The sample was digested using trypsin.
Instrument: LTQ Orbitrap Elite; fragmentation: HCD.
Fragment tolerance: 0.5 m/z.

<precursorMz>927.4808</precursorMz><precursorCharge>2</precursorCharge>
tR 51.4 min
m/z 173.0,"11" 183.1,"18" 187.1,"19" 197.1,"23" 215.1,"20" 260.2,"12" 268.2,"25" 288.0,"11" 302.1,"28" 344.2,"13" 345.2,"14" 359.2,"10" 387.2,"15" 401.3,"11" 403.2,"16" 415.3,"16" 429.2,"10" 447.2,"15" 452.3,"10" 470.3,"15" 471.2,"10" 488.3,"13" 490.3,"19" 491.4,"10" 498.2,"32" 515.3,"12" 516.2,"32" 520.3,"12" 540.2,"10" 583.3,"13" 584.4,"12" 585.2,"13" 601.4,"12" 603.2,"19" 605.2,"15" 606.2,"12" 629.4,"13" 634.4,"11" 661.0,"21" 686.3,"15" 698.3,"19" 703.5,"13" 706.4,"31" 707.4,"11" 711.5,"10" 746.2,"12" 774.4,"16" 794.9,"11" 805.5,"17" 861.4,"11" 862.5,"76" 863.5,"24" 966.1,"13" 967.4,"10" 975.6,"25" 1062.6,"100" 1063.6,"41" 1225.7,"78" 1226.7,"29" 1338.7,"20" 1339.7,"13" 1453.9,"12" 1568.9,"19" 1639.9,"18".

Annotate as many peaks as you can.
y2+: 260.2
y3+: 359.2
y4+: 490.3
y5+: 605.2
y6+: 706.4
y7+: 805.5
y8+: 862.5
y9+: 975.6
y10+: 1062.6
y11+: 1225.7
y12+: 1338.7
y13+: 1453.9
y14+: 1568.9
y15+: 1639.9
b2+: 215.1
b4+: 401.3
b5+: 516.2
b6+: 629.4
b2-H2O+: 197.1
b3-H2O+: 268.2
b5-H2O+: 498.2
b7-H2O+: 774.4
b8-H2O+: 861.4
a2+: 187.1
a5+: 488.3
a6+: 601.4
y6+ 13C: 707.4
y8+ 13C: 863.5
y10+ 13C: 1063.6
y11+ 13C: 1226.7
y12+ 13C: 1339.7

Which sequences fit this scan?
LTADDLYSLGVTDMVIK
Confidence: almost certain, 99%
Next best: n/a

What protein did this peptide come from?
Acetyl-coenzyme A carboxylase carboxyl transferase subunit alpha (accA, B8I942, Ruminiclostridium cellulolyticum), residues 196 to 212.